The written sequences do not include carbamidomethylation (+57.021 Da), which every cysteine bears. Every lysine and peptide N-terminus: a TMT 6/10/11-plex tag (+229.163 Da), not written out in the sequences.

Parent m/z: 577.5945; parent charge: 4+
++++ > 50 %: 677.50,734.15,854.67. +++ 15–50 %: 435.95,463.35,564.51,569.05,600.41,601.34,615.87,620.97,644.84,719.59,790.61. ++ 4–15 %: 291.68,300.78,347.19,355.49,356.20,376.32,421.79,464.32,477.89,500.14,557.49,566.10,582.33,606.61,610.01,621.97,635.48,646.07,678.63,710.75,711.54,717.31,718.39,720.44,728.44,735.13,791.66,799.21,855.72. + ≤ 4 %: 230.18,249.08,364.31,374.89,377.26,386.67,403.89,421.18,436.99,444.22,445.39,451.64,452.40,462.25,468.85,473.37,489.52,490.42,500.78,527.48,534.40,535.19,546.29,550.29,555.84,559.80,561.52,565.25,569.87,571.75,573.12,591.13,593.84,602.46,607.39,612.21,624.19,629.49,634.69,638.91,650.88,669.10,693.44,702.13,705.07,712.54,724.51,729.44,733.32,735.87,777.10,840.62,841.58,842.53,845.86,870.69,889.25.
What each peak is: [(734.15, "b10++"), (677.50, "b9++"), (854.67, "b12++"), (620.97, "b8++"), (463.35, "y2"), (600.41, "y3"), (435.95, "b5++"), (790.61, "b11++"), (719.59, "y10++"), (615.87, "b13+++"), (601.34, "y3 iso1"), (644.84, "b14+++"), (564.51, "b7++"), (300.78, "y3++"), (376.32, "y1"), (464.32, "y2 iso1"), (728.44, "y4"), (729.44, "y4 iso1"), (377.26, "y1 iso1"), (777.10, "y11++")]
Best candidate: RQQLDEQILLLQHSK (confidence 99%)
Elemental formula: C96[13C]8H177N27[15N]2O29; Precursor mass error: +0.6 ppm; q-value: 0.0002; Protein match: PALM2-AKAP2 fusion protein (PALM2AKAP2, Q9Y2D5)

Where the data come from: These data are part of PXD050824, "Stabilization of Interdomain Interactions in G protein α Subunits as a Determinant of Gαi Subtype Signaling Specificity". Origin (species): Homo sapiens. Proximity-labeling proteomics compared the interaction partners of the closely related G protein subunits Gαi1 and Gαi2 to explain why Gαi1 engages targets such as PDZ-RhoGEF more strongly. Labeled proteins were digested on bead, multiplexed with TMT 11-plex and fractionated, so each run mixes all conditions. Peptides were generated by digestion with trypsin. For these measurements the instrument was Orbitrap Fusion and fragmentation was done by CID. MS2 resolution: low (0.5 m/z tolerance).